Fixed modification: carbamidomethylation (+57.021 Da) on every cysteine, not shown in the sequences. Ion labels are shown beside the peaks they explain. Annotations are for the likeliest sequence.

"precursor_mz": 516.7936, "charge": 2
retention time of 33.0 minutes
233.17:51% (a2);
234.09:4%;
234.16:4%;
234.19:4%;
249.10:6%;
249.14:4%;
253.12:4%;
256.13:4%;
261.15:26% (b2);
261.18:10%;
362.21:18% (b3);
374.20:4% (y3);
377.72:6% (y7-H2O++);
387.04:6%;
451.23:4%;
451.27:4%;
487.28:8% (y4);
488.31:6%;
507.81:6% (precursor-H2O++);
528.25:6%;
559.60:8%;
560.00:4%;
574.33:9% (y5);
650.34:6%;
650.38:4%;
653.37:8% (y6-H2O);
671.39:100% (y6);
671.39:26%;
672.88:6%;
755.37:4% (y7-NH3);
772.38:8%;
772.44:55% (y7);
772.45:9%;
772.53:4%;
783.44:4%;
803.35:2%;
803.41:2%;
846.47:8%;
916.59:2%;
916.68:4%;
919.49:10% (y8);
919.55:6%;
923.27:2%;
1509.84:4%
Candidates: {"LFTPSLAQR": "very strong, 99%"}
Formula: C47H77N13O13
Monoisotopic mass: 1031.5764 Da
Precursor error: -3.6 ppm
Neutral mass: 1031.573 Da
Order taken from the database: A7-R9

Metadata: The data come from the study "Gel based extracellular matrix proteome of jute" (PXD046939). Biological source: Corchorus olitorius. Sample details: strain: O-4; material: seedling. Proteolysis: trypsin. Tandem mass spectra were obtained on TripleTOF 6600.